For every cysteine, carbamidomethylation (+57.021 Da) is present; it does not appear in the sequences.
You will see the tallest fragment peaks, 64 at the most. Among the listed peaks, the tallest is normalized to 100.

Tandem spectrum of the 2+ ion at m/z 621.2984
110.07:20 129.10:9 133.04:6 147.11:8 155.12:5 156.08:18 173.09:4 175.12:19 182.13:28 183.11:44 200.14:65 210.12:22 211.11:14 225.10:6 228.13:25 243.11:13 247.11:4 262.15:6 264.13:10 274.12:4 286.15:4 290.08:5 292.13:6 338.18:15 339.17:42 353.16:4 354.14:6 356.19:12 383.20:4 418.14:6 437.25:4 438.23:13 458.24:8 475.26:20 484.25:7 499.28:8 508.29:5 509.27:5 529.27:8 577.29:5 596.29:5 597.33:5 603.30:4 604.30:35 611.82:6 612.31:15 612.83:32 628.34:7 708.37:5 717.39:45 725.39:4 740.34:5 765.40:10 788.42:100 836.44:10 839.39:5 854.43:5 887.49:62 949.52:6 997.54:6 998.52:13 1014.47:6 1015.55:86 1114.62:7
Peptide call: QVCEQLIQSH 0.99
Modified residues: only the fixed ones; Chemical formula: C51H84N16O18S; Calculated monoisotopic mass: 1240.5870 Da; Mass error: -3.8 ppm; Share of listed intensity explained: 25%; Bond coverage: 7 of 9; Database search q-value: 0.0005; Observed mass: 1240.582 Da
Fragment annotation: 200.14 = a2 | 228.13 = b2 | 210.12 = b2-H2O | 110.07 = imm H | 156.08 = y1 | 211.11 = b2-NH3 | 243.11 = y2 | 836.44 = y7-H2O | 484.25 = y4 | 354.14 = y3-NH3 | 1014.47 = y8 | 133.04 = imm C(cam) | 225.10 = y2-H2O | 418.14 = internal CEQ | 740.34 = b6-H2O | 597.33 = y5 | 708.37 = y6-NH3 | 854.43 = y7 | 725.39 = y6 | 353.16 = y3-H2O

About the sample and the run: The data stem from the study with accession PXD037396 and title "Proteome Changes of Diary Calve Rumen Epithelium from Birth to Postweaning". The sample was obtained from Bos taurus. Conditions of this sample: strain: Holstein; material: rumen epithelium. Enzymatic digestion was performed using trypsin. Instrument: Q Exactive HF (fragmentation by HCD).